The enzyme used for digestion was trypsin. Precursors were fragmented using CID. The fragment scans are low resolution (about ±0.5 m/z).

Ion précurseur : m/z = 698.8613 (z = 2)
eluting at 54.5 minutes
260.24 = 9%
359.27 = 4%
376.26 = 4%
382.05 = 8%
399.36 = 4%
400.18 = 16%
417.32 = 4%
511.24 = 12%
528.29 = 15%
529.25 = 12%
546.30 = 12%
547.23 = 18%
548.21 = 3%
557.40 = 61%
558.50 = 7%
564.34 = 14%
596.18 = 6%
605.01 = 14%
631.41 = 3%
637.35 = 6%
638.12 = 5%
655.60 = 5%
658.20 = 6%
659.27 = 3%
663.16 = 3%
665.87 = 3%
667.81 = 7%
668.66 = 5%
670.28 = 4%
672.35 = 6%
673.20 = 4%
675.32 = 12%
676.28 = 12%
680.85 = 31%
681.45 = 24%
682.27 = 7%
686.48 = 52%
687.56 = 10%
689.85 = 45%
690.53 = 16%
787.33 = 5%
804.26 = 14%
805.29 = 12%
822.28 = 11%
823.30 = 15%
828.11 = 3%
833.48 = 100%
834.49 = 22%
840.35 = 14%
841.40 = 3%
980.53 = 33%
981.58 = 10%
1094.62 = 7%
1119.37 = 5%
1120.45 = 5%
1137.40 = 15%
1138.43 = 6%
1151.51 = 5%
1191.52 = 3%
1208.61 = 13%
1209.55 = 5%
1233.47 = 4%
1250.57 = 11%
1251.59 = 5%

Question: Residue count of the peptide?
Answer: Length: 13 residues.

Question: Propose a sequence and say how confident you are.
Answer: STGGNFFEPTVLK, probability 99%

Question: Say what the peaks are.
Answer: 260.24 y2 | 359.27 y3 | 400.18 b5-NH3 | 546.30 b6-H2O | 547.23 b6-NH3 | 548.21 b6-NH3 iso1 | 557.40 y5 | 558.50 y5 iso1 | 564.34 b6 | 605.01 y11++ | 686.48 y6 | 687.56 y6 iso1 | 689.85 precursor-H2O++ | 822.28 b8-H2O | 823.30 b8-NH3 | 833.48 y7 | 834.49 y7 iso1 | 840.35 b8 | 841.40 b8 iso1 | 980.53 y8 | 981.58 y8 iso1 | 1094.62 y9 | 1120.45 b11-NH3 | 1137.40 b11 | 1138.43 b11 iso1 | 1151.51 y10 | 1191.52 y11-NH3 | 1208.61 y11 | 1209.55 y11 iso1 | 1250.57 b12 | 1251.59 b12 iso1

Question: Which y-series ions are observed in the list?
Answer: y2, y3, y5, y6, y7, y8, y9, y10 and y11.